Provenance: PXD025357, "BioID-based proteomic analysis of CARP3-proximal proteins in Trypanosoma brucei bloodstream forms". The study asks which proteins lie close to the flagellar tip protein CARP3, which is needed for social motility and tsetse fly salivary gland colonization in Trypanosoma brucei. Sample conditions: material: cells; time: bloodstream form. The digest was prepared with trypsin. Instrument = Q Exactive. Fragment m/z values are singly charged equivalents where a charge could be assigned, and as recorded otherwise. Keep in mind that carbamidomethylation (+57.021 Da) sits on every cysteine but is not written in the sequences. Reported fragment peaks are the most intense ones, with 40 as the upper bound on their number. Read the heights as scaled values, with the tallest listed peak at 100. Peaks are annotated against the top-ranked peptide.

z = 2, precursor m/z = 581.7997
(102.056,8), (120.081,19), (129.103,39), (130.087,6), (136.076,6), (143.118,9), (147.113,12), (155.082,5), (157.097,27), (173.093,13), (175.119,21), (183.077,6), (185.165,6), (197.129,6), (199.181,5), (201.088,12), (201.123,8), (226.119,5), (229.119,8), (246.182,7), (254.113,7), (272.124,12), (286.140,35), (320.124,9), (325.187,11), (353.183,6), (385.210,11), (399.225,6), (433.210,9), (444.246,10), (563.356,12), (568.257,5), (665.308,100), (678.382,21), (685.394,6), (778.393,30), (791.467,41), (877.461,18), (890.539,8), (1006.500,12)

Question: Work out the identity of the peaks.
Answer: 102.056: imm(E), 120.081: imm(F), 129.103: a2, 157.097: b2, 175.119: y1, 201.123: internal-VE-CO, 229.119: internal-VE, 286.140: b3, 385.210: b4, 568.257: y4, 665.308: y5, 778.393: y6, 877.461: y7, 1006.500: y8

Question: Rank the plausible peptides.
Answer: GVEVLPMFDR
Confidence: very strong, 99%